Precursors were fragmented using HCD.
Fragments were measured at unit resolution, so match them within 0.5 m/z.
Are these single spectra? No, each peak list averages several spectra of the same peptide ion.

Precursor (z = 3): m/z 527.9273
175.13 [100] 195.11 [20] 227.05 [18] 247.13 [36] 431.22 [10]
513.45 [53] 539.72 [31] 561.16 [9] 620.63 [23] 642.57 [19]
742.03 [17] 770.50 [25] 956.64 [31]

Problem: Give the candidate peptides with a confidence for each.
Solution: VFDS[Phospho]PEGEKIPKR
Match confidence: very strong

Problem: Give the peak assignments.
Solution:
175.13	y1
513.45	y4
247.13	b2
956.64	y8
770.50	y6
742.03	y12++
431.22	b4-H3PO4